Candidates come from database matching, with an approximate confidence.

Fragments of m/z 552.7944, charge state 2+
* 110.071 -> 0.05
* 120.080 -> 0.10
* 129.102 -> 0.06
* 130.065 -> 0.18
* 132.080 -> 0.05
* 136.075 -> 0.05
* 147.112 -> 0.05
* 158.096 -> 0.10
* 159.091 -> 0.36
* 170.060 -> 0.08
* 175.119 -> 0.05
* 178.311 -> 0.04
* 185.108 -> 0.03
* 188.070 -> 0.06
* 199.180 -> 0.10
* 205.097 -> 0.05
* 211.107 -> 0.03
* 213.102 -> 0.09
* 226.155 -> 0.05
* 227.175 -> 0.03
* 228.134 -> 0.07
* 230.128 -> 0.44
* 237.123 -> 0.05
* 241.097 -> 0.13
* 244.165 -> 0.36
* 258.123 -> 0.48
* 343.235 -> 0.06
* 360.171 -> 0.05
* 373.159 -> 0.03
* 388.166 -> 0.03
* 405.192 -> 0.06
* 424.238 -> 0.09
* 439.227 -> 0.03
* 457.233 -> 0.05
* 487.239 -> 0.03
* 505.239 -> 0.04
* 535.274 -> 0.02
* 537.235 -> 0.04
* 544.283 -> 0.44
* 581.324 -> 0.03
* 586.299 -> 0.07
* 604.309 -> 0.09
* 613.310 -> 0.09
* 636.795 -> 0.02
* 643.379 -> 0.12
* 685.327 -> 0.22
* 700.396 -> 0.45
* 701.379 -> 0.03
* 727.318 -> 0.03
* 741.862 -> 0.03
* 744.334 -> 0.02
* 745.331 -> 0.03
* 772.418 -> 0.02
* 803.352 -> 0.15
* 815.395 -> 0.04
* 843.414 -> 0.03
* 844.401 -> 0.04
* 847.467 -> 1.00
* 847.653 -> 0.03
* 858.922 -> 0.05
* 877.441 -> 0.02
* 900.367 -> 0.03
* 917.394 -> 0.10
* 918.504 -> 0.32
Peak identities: y1 = 147.112; y2 = 244.165; y3 = 343.235; y7 = 643.379; y8 = 700.396; y9 = 847.467; y9(2+) = 424.238; y10 = 918.504; b2 = 258.123; b3 = 405.192; y1-H2O = 129.102; y2-H2O = 226.155; b9-H2O = 843.414; a2 = 230.128; precursor-NH3(2+) = 544.283; internal-FG = 205.097; immonium F = 120.080; immonium W = 159.091
Proposed peptide: WAFGGGSVVPK (almost certain, 99%)
Precursor error: -1.9 ppm
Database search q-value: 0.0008

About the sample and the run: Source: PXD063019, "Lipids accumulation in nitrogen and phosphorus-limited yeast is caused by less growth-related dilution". The study's record names Yarrowia lipolytica and Rhodotorula toruloides. The sample: strain: IFO0880; material: cells; method: label-free data-dependent acquisition, Orbitrap Fusion Lumos. The proteins were cleaved with trypsin. The spectra were recorded with HCD fragmentation.